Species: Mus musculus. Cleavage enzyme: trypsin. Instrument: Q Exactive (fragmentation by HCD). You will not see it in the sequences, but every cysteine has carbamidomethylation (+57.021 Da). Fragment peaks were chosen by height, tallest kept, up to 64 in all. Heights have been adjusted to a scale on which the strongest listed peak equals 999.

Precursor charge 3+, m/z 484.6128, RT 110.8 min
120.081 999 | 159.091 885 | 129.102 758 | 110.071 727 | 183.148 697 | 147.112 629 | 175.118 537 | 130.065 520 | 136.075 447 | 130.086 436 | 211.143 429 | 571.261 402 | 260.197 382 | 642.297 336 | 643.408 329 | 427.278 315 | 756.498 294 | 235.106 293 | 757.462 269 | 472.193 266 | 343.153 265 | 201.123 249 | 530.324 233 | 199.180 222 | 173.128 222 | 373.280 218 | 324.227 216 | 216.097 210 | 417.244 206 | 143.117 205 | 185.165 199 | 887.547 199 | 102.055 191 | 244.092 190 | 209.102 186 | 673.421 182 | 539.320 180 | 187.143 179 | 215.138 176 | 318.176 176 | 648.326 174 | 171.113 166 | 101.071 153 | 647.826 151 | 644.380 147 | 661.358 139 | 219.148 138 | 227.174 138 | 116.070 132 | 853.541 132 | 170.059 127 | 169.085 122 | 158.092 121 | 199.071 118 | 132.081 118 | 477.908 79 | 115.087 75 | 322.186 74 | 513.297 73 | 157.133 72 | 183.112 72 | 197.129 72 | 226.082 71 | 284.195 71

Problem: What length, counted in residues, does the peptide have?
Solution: Residues: 13.

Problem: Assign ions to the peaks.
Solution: 147.112 y1, 260.197 y2, 373.280 y3, 187.143 y3++, 673.421 y6, 887.547 y8, 244.092 b2, 129.102 y1-H2O, 130.086 y1-NH3, 539.320 y10-H2O++, 226.082 b2-H2O, 216.097 a2, 322.186 int(LAH), 102.055 imm. E, 110.071 imm. H

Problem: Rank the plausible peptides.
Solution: NELAHTLSNVILK, probability 99%

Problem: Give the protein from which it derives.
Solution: A-kinase anchor protein SPHKAP (Sphkap, Q6NSW3), residues 665 to 677.

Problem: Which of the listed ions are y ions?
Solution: y1, y2, y3, y6 and y8.

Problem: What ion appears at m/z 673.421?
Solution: Identity of m/z 673.421: y6 - the last 6 residues (SNVILK), charge 1+.

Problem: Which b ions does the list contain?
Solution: b2.